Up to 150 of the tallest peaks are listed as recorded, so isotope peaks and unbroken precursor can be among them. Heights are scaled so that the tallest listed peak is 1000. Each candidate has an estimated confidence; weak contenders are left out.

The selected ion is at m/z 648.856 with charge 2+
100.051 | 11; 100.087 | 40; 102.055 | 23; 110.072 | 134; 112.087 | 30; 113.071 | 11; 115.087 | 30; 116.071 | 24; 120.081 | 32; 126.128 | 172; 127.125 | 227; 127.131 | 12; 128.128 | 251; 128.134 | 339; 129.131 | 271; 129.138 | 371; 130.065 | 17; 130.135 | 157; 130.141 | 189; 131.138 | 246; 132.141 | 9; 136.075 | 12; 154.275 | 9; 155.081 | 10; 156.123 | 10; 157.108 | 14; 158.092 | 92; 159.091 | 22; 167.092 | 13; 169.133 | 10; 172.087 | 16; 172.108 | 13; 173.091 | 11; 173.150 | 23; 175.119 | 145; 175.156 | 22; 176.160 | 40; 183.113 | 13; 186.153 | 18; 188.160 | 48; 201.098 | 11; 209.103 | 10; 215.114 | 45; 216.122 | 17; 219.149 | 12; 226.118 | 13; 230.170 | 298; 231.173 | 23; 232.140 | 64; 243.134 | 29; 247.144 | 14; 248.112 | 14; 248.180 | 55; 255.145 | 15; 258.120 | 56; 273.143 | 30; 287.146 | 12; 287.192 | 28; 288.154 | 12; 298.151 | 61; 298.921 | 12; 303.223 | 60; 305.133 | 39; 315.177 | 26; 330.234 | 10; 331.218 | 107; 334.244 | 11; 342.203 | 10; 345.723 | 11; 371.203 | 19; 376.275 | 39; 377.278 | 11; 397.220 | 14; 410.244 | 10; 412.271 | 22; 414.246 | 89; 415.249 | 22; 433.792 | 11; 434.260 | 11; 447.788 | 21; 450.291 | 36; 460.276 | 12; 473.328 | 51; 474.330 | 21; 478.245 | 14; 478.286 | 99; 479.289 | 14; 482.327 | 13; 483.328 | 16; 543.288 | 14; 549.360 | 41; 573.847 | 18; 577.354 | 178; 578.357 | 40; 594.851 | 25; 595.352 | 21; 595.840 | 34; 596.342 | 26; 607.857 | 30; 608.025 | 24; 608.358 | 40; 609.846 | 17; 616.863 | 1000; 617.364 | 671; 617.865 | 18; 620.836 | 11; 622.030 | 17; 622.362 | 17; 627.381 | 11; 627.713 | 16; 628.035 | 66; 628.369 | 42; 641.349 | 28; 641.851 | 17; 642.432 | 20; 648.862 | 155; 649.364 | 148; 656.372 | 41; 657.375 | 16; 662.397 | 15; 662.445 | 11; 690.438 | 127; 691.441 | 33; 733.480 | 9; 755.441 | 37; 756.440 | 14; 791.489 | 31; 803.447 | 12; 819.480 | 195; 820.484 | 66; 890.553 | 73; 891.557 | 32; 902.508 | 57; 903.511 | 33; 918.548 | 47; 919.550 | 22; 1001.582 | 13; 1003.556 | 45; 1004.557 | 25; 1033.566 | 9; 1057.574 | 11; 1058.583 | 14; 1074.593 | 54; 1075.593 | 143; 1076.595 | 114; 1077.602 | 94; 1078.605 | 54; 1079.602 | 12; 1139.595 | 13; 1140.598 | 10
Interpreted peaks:
175.119	y1
232.140	y2
478.245	y4
331.218	b1
478.286	b2
577.354	b3
690.438	b4
819.480	b5
918.548	b6
157.108	y1-H2O
158.092	y1-NH3
215.114	y2-NH3
315.177	y3-CH4SO
414.246	y4-CH4SO
543.288	y5-CH4SO
656.372	y6-CH4SO
755.441	y7-CH4SO
902.508	y8-CH4SO
460.276	b2-H2O
1001.582	b7-CH4SO
303.223	a1
450.291	a2
549.360	a3
662.445	a4
791.489	a5
890.553	a6
616.863	parent-CH4SO++
648.862	parent++
342.203	int VLE
102.055	imm(E)
112.087	imm(R-NH3)
120.081	imm(F)
230.170	intact tag
126.128	reporter
127.125	reporter
127.131	reporter
128.128	reporter
128.134	reporter
129.131	reporter
129.138	reporter
130.135	reporter
130.141	reporter
131.138	reporter
132.141	reporter 13C
231.173	intact tag 13C
415.249	y4-CH4SO 13C
479.289	b2 13C
578.357	b3 13C
617.364	parent-CH4SO++ 13C
617.865	parent-CH4SO++ 13C2
649.364	parent++ 13C
657.375	y6-CH4SO 13C
691.441	b4 13C
756.440	y7-CH4SO 13C
820.484	b5 13C
891.557	a6 13C
903.511	y8-CH4SO 13C
919.550	b6 13C
Candidate: [TMT6plex]-TFVLEVM[Oxidation]GR
Reliability: 90%
Modified residues: a TMT 6/10/11-plex tag on the N-terminus and oxidation on M7
Elemental formula: C55[13C]4H98N13[15N]O16S
Monoisotopic mass: 1295.7110 Da
Intensity explained: 73%
Bonds covered: 8 of 8
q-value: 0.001
Order taken from the database: none

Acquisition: Derived from Mus musculus. Recorded for this sample: material: CD4+ T cell blasts; extract: streptavidin affinity purification; mixed: p110δ-AviTag vs control pull-down, unstimulated vs TCR-stimulated. Proteins were proteolysed with trypsin. The spectra come from Q Exactive Plus, and fragmentation was by HCD.